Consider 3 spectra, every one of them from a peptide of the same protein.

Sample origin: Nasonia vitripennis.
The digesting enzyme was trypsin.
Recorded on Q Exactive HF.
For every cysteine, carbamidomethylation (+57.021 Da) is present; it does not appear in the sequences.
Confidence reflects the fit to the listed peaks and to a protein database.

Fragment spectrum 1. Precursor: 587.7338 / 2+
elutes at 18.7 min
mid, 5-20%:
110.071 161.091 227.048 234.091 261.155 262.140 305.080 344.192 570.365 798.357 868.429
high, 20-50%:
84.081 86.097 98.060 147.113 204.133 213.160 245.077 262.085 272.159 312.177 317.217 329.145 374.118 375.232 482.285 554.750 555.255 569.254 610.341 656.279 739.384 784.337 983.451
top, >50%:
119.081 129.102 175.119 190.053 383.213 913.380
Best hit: TCEQSSFCR 0.99
Ions assigned:
175.119  y1
234.091  a2
262.085  b2
569.254  y4
656.279  y5
784.337  y6
913.380  y7

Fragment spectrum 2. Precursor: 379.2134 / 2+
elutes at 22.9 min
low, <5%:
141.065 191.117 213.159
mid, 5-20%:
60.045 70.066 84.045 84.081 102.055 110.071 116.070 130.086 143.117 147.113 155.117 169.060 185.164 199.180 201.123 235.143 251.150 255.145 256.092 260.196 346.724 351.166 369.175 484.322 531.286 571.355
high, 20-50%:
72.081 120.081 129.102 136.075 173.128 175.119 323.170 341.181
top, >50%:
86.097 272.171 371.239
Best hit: EGSIVPR 0.99
Ions assigned:
60.045  imm(S)
70.066  imm(P)
72.081  imm(V)
84.045  imm(E-H2O)
86.097  imm(L/I)
102.055  a1
169.060  b2-H2O
173.128  internal SI-CO
175.119  y1
185.164  internal IV-CO
201.123  internal SI
213.159  internal IV
255.145  y2-NH3
256.092  b3-H2O
272.171  y2
369.175  b4-H2O
371.239  y3
484.322  y4
571.355  y5

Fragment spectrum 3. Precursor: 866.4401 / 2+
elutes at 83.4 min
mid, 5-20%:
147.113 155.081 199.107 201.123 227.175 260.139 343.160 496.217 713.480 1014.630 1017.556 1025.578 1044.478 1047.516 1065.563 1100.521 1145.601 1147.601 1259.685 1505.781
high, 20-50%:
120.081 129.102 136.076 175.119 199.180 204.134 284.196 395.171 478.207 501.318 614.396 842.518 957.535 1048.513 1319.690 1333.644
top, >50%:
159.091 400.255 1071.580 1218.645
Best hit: EPWTFNDEVINIVR 0.99
Ions assigned:
120.081  imm(F)
159.091  imm(W)
175.119  y1
199.107  a2
395.171  b3-H2O
496.217  b4-H2O
501.318  y4
614.396  y5
713.480  y6
842.518  y7
957.535  y8
1071.580  y9
1218.645  y10
1319.690  y11
1505.781  y12

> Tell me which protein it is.
Glucosidase II subunit alpha (A0A7M6URH4).

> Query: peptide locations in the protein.
TCEQSSFCR (28-36), EPWTFNDEVINIVR (667-680), EGSIVPR (789-795).

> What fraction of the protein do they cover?
Residue count: 30 covered of 928 total (3%).